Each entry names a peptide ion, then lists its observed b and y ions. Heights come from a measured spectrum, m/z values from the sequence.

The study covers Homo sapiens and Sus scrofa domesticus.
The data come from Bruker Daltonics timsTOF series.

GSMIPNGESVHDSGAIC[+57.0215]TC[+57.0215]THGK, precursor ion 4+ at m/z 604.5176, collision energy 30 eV
(856.872 : 1.00)(b17++)  (341.193 : 0.79)(y3)  (596.266 : 0.78)(y11++)  (1104.492 : 0.78)(y10)  (771.843 : 0.75)(y14++)
(722.309 : 0.71)(y13++)  (965.413 : 0.65)(y18++)  (815.359 : 0.55)(y15++)  (442.241 : 0.54)(y4)  (276.101 : 0.48)(b3)
(908.391 : 0.47)(y17++)  (976.434 : 0.45)(y8)  (389.185 : 0.42)(b4)  (1191.525 : 0.42)(y11)  (703.319 : 0.31)(y6)
(863.350 : 0.28)(y7)  (873.377 : 0.22)(b9)  (653.779 : 0.09)(y12++)

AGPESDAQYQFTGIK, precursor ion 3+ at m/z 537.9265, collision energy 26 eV
(565.334 : 1.00)(y5)  (428.732 : 0.72)(y7++)  (317.218 : 0.64)(y3)  (693.393 : 0.60)(y6)  (492.761 : 0.59)(y8++)
(442.193 : 0.56)(b5)  (557.220 : 0.52)(b6)  (856.456 : 0.45)(y7)  (1047.438 : 0.43)(b10)  (756.316 : 0.41)(b8)
(418.266 : 0.37)(y4)  (1170.579 : 0.37)(y10)  (628.257 : 0.36)(b7)

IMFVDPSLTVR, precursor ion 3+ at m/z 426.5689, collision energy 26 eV
(336.706 : 1.00)(y6++)  (672.404 : 0.84)(y6)  (375.235 : 0.78)(y3)  (488.319 : 0.66)(y4)  (392.200 : 0.58)(b3)
(491.269 : 0.45)(b4)  (575.351 : 0.44)(y5)  (886.499 : 0.36)(y8)  (1033.568 : 0.31)(y9)  (606.296 : 0.30)(b5)
(787.431 : 0.29)(y7)